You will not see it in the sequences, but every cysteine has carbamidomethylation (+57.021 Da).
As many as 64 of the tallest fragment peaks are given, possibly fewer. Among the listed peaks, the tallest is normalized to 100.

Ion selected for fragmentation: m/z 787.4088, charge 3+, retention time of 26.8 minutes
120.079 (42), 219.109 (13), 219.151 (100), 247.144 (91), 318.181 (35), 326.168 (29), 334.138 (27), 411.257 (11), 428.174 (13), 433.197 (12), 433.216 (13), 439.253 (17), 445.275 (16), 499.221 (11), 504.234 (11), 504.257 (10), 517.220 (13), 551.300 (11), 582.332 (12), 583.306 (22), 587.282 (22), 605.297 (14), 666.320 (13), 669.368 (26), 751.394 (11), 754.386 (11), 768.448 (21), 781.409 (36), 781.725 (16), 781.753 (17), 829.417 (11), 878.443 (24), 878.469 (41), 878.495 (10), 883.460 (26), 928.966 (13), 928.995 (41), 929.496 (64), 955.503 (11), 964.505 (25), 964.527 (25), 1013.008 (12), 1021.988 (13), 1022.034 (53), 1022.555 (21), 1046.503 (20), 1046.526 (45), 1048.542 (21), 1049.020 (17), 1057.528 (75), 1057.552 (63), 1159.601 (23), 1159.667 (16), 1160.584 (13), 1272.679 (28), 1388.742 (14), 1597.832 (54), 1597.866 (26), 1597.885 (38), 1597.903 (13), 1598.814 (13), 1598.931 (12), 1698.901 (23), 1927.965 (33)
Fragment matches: 445.275 y4, 582.332 y5, 669.368 y6, 768.448 y7, 883.460 y8, 1046.526 y9, 1159.601 y10, 1272.679 y11, 1597.866 y14, 1698.901 y15, 878.469 y16^2, 928.995 y17^2, 964.505 y18^2, 1022.034 y19^2, 1057.552 y20^2, 754.386 y21^3, 247.144 b2, 318.181 b3, 433.216 b4, 605.297 b6, 1013.008 y19-18^2, 1048.542 y20-18^2, 1049.020 y20-17^2, 587.282 b6-18, 955.503 b10-18, 219.151 a2, 781.409 precursor-18^3, 781.725 precursor-17^3, 326.168 int PLD, 334.138 int FAD, 439.253 int PLDL, 120.079 F immonium, 929.496 y17^2 isotope
Putative peptide: VFADATGTPLDLLYDVSHNLAK (confidence 99%)
Modified residues: none | Chemical formula: C107H166N26O34 | Calculated monoisotopic mass: 2359.2060 Da | Precursor mass error: -0.6 ppm | Cleavages seen: 16 of 21 | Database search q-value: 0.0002 | Neutral mass: 2359.205 Da | Order not fixed by the main ion series: P9-D11, N19-K22

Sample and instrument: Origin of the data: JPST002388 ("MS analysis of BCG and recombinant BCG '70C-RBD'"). The study checks expression of a recombinant fusion protein (MPB70 C-terminal region with the SARS-CoV-2 spike receptor-binding domain) in Mycobacterium bovis BCG. Culture filtrate and cell lysate of parental BCG and recombinant BCG 70C-RBD were separated by SDS-PAGE, and bands near 40 and 60 kDa were analysed by LC-MS/MS. Conditions of this sample: organism: Mycobacterium bovis BCG; medium: Sauton medium; extract: SDS-PAGE gel band, in-gel trypsin digest. Enzymatic digestion was performed using trypsin. MS instrument: TripleTOF 5600.